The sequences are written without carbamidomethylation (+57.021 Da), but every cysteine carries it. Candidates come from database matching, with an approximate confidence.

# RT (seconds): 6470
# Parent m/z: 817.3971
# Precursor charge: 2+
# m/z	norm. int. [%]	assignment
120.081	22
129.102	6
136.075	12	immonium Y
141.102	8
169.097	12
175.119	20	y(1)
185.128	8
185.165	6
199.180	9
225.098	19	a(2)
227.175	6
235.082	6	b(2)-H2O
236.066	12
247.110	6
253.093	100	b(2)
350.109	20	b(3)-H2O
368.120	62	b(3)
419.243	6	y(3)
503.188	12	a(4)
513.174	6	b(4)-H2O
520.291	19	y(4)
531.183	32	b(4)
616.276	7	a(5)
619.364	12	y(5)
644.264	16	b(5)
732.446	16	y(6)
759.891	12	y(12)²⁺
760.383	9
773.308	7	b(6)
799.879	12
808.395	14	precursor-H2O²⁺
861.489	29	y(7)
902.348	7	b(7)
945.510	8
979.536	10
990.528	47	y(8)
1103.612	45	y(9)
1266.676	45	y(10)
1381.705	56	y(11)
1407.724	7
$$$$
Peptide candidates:
  DHDYLEELVTIMR: 99%
PTMs: none; Theoretical neutral mass: 1632.7818 Da; Error: -1.3 ppm; Matched intensity: 82%; Bonds covered: 11 of 12; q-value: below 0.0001; Neutral mass: 1632.780 Da; Stretches of unproven order: I11-M12

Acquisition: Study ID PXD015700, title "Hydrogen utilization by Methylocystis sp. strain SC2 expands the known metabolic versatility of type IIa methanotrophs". Origin (species): Methylocystis hydrogenophila. Sample conditions: strain: SC2; material: cells. enzyme=trypsin. The mass spectrometer was Q Exactive.